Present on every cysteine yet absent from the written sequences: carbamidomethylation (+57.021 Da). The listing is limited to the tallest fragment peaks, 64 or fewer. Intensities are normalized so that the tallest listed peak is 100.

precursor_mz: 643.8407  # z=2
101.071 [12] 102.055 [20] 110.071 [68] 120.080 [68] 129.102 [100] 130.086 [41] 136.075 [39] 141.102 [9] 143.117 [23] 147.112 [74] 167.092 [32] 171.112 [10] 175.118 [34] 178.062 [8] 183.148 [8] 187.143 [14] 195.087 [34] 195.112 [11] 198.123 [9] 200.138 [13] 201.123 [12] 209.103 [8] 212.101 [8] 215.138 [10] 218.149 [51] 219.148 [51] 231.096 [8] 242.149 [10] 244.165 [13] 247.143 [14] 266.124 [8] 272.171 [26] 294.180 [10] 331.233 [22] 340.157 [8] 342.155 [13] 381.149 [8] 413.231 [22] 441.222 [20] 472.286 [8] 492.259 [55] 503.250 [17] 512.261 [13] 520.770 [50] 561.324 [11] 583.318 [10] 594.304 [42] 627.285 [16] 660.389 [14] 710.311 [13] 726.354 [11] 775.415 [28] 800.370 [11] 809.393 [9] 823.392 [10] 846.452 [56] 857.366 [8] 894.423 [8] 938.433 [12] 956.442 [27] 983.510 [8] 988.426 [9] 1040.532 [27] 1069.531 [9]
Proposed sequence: VFGHADVTELAK - high, 99%
Mods: none | Formula: C58H91N15O18 | Calculated mass: 1285.6667 Da | Precursor error: +0.2 ppm | Backbone bonds with an ion: 10 of 11 | Stretches of unproven order: T8-E9
Ion assignments:
y(1)-H2O	129.102
y(1)	147.112
H immonium	110.071
F immonium	120.080
y(8)	846.452
y(9) 2+	492.259
a(2)	219.148
y(2)	218.149
y(10) 2+	520.770
y(11) 2+	594.304
y(1)-NH3	130.086
internal-GH	195.087
internal-GH-CO	167.092
y(7)	775.415
y(10)	1040.532
b(9)	956.442
y(3)	331.233
E immonium	102.055
b(4)	441.222
b(6)	627.285
y(6)	660.389
b(2)	247.143
y(2)-H2O	200.138
b(5)	512.261
internal-FGH	342.155
y(2)-NH3	201.123
b(9)-H2O	938.433
y(5)	561.324
b(7)	726.354
b(10)	1069.531
b(8)-H2O	809.393
internal-TE	231.096
y(9)	983.510
internal-GHA	266.124
internal-HA	209.103
internal-GHAD	381.149

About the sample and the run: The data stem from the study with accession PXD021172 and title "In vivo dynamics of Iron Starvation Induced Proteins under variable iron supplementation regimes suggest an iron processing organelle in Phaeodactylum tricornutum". Sample from Phaeodactylum tricornutum. The sample: material: cells. Proteolysis: trypsin. Acquisition instrument: Q Exactive Plus.